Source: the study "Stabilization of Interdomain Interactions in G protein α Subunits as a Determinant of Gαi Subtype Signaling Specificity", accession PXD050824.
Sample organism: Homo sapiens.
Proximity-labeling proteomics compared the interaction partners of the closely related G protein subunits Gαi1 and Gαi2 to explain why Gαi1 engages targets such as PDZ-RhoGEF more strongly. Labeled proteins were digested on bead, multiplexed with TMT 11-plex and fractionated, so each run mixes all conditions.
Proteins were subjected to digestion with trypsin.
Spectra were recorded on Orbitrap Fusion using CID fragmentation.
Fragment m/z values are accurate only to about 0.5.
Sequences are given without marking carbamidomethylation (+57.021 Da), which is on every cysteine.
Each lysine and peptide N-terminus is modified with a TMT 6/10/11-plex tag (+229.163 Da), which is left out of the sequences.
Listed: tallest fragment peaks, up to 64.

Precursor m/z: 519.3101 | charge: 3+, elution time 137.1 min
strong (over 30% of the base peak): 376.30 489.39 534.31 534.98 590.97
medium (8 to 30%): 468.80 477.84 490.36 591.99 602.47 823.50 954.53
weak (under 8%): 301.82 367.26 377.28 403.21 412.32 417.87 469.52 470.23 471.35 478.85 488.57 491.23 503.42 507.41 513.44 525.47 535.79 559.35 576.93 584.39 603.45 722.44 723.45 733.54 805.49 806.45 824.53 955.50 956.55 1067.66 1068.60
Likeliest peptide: DTLYTMLIK (almost certain)
PTMs: only the fixed ones
Error: -0.8 ppm
Matched intensity: 81%
Bonds covered: 5 of 8
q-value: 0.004
Source protein: Tumor necrosis factor receptor superfamily member 10B (TNFRSF10B, O14763)
Organism: Homo sapiens
Ion assignments: [(590.97, "b8++"), (534.31, "b7++"), (376.30, "y1+"), (489.39, "y2+"), (468.80, "b6-H2O++"), (477.84, "b6++"), (954.53, "b6+"), (602.47, "y3+"), (490.36, "y2+ isotope"), (823.50, "b5+"), (377.28, "y1+ isotope"), (513.44, "parent-H2O+++"), (955.50, "b6+ isotope"), (805.49, "b5-H2O+"), (1067.66, "b7+"), (603.45, "y3+ isotope"), (722.44, "b4+"), (301.82, "y3++"), (824.53, "b5+ isotope"), (412.32, "b5++"), (806.45, "b5-H2O+ isotope"), (1068.60, "b7+ isotope"), (723.45, "b4+ isotope"), (733.54, "y4+")]